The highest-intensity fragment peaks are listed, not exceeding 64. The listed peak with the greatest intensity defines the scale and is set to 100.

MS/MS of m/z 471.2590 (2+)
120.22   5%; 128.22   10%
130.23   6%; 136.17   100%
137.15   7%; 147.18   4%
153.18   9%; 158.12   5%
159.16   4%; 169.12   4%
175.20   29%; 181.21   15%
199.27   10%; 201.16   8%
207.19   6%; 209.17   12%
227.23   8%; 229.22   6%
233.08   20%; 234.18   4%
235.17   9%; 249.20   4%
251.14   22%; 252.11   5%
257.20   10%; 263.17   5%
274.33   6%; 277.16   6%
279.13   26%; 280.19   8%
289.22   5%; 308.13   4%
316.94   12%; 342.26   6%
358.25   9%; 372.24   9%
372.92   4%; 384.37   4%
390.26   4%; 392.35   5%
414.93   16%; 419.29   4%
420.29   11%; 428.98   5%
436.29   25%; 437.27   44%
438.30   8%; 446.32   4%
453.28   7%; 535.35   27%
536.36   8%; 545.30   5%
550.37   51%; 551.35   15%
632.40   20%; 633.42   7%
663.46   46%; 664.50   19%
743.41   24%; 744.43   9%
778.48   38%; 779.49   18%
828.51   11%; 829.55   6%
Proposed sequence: YDIIYVR
Estimated confidence: 99%
PTMs: none; Chemical formula: C45H68N10O12; Mass error: +1.7 ppm; Share of listed intensity explained: 42%; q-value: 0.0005; Protein: Uncharacterized protein (Tb04.1H19.1160, Q584C9); Position in protein: 662-668; Organism: Trypanosoma brucei; Precursor neutral mass: 940.503 Da; Order taken from the database: none
Fragment assignments: 175.20: y(1), 274.33: y(2), 437.27: y(3), 550.37: y(4), 663.46: y(5), 778.48: y(6), 279.13: b(2), 392.35: b(3), 158.12: y(1)-NH3, 257.20: y(2)-NH3, 419.29: y(3)-H2O, 420.29: y(3)-NH3, 251.14: a(2), 438.30: y(3) iso1, 551.35: y(4) iso1, 664.50: y(5) iso1, 779.49: y(6) iso1

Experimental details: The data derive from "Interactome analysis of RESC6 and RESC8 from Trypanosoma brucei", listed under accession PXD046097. Sample source (organism): Trypanosoma brucei. Conditions of this sample: strain: procyclic form 29-13; material: mitochondrial extract; extract: streptavidin pulldown of biotinylated proteins; genotype: RESC6-TurboID, RESC14 RNAi. Digestion was done with trypsin. Spectra from Orbitrap Fusion Lumos, fragmentation method HCD. Fragment tolerance: 0.5 m/z.